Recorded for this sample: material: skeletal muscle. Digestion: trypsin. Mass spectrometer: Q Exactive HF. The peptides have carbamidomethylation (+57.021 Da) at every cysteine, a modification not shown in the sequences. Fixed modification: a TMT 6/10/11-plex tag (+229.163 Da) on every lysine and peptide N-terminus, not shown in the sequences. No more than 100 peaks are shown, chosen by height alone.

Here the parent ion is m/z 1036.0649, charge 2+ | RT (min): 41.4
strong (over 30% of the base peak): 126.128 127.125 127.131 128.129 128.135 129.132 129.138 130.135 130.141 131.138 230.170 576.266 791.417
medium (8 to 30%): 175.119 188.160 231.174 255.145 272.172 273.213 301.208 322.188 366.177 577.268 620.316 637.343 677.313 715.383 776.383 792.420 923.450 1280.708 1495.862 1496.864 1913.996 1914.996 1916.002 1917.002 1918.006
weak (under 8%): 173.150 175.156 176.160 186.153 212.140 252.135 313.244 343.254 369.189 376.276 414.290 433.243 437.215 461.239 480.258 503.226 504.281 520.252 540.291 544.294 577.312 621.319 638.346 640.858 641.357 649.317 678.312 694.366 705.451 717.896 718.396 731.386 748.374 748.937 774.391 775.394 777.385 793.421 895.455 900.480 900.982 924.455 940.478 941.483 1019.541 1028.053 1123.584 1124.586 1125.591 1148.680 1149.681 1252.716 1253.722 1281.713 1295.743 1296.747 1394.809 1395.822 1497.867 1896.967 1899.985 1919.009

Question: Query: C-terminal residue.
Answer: Arginine, i.e. R.

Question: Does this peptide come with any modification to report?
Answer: No, nothing to report.

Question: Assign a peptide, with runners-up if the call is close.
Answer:
1) ACDTVFKPGPPGNPR (secure)

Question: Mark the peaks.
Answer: 126.128 [tag reporter] | 127.125 [tag reporter] | 127.131 [tag reporter] | 128.129 [tag reporter] | 128.135 [tag reporter] | 129.132 [tag reporter] | 129.138 [tag reporter] | 130.135 [tag reporter] | 130.141 [tag reporter] | 131.138 [tag reporter] | 175.119 [y1] | 230.170 [intact tag] | 231.174 [intact tag 13C] | 252.135 [internal PGP] | 255.145 [y2-NH3] | 272.172 [y2] | 273.213 [a1] | 301.208 [b1] | 366.177 [internal PPGN] | 369.189 [y3-NH3] | 433.243 [a2] | 461.239 [b2] | 520.252 [internal PGPPGN] | 540.291 [y5] | 576.266 [b3] | 577.268 [b3 13C] | 620.316 [y6-NH3] | 621.319 [y6-NH3 13C] | 637.343 [y6] | 638.346 [y6 13C] | 640.858 [b7++] | 641.357 [b7++ 13C] | 649.317 [a4] | 677.313 [b4] | 678.312 [b4 13C] | 694.366 [y7] | 705.451 [internal TVFK] | 717.896 [b9++] | 718.396 [b9++ 13C] | 774.391 [y8-NH3] | 775.394 [y8-NH3 13C] | 776.383 [b5] | 777.385 [b5 13C] | 791.417 [y8] | 792.420 [y8 13C] | 793.421 [y8 13C2] | 895.455 [a6] | 900.480 [b13++] | 900.982 [b13++ 13C] | 923.450 [b6] | 924.455 [b6 13C] | 1148.680 [y9] | 1149.681 [y9 13C] | 1252.716 [a7] | 1253.722 [a7 13C] | 1280.708 [b7] | 1281.713 [b7 13C] | 1295.743 [y10] | 1296.747 [y10 13C] | 1394.809 [y11] | 1395.822 [y11 13C] | 1495.862 [y12] | 1496.864 [y12 13C] | 1497.867 [y12 13C2]

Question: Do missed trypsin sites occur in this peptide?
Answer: It has none.